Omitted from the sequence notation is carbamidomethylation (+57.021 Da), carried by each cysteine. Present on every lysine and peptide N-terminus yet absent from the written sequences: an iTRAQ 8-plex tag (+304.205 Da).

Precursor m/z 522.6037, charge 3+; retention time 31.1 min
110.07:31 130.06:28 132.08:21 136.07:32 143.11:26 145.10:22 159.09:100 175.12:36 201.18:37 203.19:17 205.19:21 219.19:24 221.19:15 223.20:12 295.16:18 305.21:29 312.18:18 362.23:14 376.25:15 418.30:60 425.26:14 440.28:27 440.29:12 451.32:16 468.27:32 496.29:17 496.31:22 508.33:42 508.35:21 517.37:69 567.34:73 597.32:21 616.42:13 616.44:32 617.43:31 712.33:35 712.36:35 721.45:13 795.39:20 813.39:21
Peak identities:
- 110.07: Imm-H
- 136.07: Imm-Y
- 159.09: Imm-W
- 175.12: y1
- 295.16: y2-NH3
- 305.21: tag ion
- 312.18: y2
- 425.26: y3
- 440.28: a1
- 468.27: b1
- 496.31: y4
- 567.34: y5
- 597.32: b2
- 712.33: b3
- 795.39: b4-H2O
- 813.39: b4
Leading candidate: YEDTWAALHR (0.99)
Theoretical neutral mass: 1564.7941 Da
Explained intensity: 46%
Bond coverage: 9 of 9
Source protein: Dystrobrevin binding protein 1 (DTNBP1, A0ABI7XGN2)
Protein positions: 55-64
Organism: Felis catus
Measured neutral mass: 1564.789 Da

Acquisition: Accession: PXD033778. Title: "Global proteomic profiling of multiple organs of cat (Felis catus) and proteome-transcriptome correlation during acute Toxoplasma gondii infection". The sample is from Felis catus. Conditions of this sample: time: 7 days post-infection. Digestion enzyme: trypsin. What were the spectra measured on? TripleTOF 5600.